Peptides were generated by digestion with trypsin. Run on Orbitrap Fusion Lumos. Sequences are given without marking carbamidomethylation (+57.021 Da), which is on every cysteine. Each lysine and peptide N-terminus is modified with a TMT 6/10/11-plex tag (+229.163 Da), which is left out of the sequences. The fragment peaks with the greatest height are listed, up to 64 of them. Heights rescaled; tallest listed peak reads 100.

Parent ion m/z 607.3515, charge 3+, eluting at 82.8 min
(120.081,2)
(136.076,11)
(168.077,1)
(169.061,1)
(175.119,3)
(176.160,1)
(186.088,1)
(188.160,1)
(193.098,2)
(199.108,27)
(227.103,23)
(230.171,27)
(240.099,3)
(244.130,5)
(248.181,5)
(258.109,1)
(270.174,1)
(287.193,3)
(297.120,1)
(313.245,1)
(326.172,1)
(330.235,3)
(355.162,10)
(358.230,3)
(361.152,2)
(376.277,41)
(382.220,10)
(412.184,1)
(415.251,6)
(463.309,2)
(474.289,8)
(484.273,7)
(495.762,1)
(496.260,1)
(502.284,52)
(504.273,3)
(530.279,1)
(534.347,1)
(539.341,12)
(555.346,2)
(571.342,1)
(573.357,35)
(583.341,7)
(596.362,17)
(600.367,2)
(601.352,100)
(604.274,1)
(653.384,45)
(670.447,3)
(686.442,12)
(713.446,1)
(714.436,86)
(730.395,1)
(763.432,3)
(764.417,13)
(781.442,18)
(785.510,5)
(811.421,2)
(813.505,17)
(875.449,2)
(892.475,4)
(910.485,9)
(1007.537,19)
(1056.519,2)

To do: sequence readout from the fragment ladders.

Precursor m/z 607.3515, charge 3+, neutral mass 1819.033 Da.

Start at 19.018 (water plus a proton) and follow the y series from the C-terminus:
y1 376.277: +357.259 = K(+229.16)
y2 539.341: +163.064 = Y
y3 596.362: +57.021 = G
y4 653.384: +57.022 = G
y5 781.442: +128.058 = Q
y6 910.485: +129.043 = E
y7 1007.537: +97.052 = P
Remaining mass between the last y ion and MH+: 812.50 = a stretch of undetermined residues

Beginning at a proton (1.007), read the b ions from the N-terminus:
b1 287.193: +286.186 = G with the terminal +229.16
b2 358.230: +71.037 = A
b3 415.251: +57.021 = G
b4 502.284: +87.033 = S
b5 601.352: +99.068 = V
b6 714.436: +113.084 = L/I
b7 813.505: +99.069 = V

Record: peptide GAGSVLVPEQGGYK, matched; mass 1819.025 Da, calculated. Note that the steps do not separate L from I.

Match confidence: 99%
What each peak is: b5 at 601.352; b6 at 714.436; b4 at 502.284; y4 at 653.384; y1 at 376.277; a5 at 573.357; intact tag at 230.171; internal PE-CO at 199.108; internal PE at 227.103; y7 at 1007.537; y5 at 781.442; y3 at 596.362; b7 at 813.505; y5-NH3 at 764.417; a6 at 686.442; y2 at 539.341; imm Y at 136.076; internal PEQ at 355.162; y6 at 910.485; a4 at 474.289; b5-H2O at 583.341; b4-H2O at 484.273; b3 at 415.251; a7 at 785.510; internal GSV at 244.130; y6-H2O at 892.475; b2 at 358.230; internal EQ-H2O at 240.099; y7++ at 504.273; b1 at 287.193; a2 at 330.235; internal QG at 186.088; internal PEQG at 412.184; internal EQ at 258.109; y7-NH3++ 13C at 496.260; internal VPE at 326.172; y7-NH3++ at 495.762; y2++ at 270.174